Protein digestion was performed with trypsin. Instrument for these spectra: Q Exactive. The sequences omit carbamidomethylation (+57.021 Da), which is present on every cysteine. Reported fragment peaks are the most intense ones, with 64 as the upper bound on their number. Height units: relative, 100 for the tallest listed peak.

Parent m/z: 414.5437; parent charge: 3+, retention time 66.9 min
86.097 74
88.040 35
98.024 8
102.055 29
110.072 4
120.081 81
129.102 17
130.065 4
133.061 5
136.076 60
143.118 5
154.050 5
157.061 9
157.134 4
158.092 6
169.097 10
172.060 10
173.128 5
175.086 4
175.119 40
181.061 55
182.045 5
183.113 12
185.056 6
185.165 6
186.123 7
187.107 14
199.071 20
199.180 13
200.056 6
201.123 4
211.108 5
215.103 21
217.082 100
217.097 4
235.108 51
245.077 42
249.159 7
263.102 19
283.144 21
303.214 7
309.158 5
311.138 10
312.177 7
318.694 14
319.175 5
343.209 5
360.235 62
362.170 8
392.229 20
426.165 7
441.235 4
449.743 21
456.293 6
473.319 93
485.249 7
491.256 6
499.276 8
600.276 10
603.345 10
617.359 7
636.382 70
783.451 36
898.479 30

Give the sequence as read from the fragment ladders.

At charge 3+, a precursor m/z of 414.5437 gives a neutral mass of 1240.609 Da.

y ladder, read from the C-terminal end, beginning with water plus a proton (19.018):
y1 175.119: +156.101 = R
y2 303.214: +128.095 = K
y3 360.235: +57.021 = G
y4 473.319: +113.084 = L/I
y5 636.382: +163.063 = Y
y6 783.451: +147.069 = F
y7 898.479: +115.028 = D
Intact peptide (MH+) less the final y ion: 343.14 = a stretch of undetermined residues

Reading, N- to C-terminus: {343.14}DFYLGKR (unresolved stretches are given as masses). Read L as L or I.

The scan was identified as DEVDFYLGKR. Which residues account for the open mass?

- DEV: calculated 343.138, observed 343.14
The whole peptide comes to 1240.609 Da, against 1240.609 measured.

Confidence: 0.99
Fragment matches: imm(L/I) 86.097, a(1) 88.040, imm(E) 102.055, imm(F) 120.081, imm(Y) 136.076, y(1)-NH3 158.092, y(1) 175.119, int GK 186.123, int VD-CO 187.107, int VD 215.103, a(2) 217.082, int DF-CO 235.108, b(2) 245.077, int DF 263.102, int FY-CO 283.144, y(2) 303.214, int FY 311.138, y(5)++ 318.694, y(3)-NH3 343.209, y(3) 360.235, int VDF 362.170, y(6)++ 392.229, int DFY 426.165, y(7)++ 449.743, y(4)-NH3 456.293, y(4) 473.319, y(8)++ 499.276, y(5) 636.382, y(6) 783.451, y(7) 898.479